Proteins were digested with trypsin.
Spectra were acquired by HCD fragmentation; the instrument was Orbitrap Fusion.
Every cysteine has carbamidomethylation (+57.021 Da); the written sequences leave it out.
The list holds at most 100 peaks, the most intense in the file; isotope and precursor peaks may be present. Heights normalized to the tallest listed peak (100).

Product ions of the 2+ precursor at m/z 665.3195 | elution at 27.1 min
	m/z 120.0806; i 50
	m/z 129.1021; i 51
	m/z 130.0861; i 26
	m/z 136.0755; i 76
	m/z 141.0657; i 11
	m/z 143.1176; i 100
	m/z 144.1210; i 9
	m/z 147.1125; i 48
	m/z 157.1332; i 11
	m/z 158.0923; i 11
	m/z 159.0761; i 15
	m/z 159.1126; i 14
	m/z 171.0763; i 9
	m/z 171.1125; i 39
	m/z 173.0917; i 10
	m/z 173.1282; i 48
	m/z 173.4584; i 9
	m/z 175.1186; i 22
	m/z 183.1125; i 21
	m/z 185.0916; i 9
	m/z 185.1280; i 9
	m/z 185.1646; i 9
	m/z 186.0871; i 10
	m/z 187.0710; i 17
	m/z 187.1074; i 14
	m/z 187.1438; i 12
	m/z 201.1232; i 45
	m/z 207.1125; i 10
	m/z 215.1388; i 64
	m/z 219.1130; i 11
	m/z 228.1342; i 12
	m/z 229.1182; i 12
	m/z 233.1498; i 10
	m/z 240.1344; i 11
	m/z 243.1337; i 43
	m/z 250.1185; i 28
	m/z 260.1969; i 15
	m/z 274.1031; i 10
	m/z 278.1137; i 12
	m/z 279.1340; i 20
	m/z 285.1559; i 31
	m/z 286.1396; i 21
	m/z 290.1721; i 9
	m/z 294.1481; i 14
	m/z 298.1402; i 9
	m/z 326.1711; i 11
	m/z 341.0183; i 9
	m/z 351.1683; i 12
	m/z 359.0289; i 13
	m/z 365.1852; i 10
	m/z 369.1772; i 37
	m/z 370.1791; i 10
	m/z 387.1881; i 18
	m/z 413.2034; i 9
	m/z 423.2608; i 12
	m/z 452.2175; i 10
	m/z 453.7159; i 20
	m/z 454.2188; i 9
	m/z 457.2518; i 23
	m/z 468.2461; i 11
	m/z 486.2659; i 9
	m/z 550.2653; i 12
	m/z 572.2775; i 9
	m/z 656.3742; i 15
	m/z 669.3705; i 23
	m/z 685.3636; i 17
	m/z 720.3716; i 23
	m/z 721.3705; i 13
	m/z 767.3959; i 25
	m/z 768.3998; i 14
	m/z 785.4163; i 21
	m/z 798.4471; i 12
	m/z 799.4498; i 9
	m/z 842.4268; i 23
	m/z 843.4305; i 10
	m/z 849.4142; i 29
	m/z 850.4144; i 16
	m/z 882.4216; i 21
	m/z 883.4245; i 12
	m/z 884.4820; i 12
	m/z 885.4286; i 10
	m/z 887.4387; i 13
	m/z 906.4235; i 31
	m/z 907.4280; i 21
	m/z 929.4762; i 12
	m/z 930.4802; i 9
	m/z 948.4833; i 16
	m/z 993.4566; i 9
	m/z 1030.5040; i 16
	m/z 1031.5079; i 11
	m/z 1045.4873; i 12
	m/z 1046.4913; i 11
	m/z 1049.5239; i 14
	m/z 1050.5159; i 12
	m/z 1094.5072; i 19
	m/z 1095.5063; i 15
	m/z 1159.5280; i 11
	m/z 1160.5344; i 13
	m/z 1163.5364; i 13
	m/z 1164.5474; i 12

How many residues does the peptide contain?
The peptide has 11 residues.

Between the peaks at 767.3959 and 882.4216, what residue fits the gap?
The gap is 115.0257, which matches aspartate (D), residue mass 115.0269.

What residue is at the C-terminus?
Lysine, i.e. K.

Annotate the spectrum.
143.12 (a2), 136.08 (immonium Y), 129.10 (y1-H2O), 147.11 (y1), 171.11 (b2), 285.16 (b3), 130.09 (y1-NH3), 767.40 (y6), 882.42 (y7), 260.20 (y2), 768.40 (y6 M+1), 1160.53 (y9 M+1), 1045.49 (y8), 883.42 (y7 M+1), 423.26 (y3), 1046.49 (y8 M+1), 1159.53 (y9), 144.12 (a2 M+1)

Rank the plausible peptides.
AVNYDSQEYLK (secure)

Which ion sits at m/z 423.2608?
You are looking at y3 at m/z 423.2608, which corresponds to the last 3 residues (YLK), charge 1+.

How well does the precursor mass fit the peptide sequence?
Compared with the calculated m/z (665.3197), the error amounts to -0.3 ppm.

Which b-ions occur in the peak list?
b2 and b3.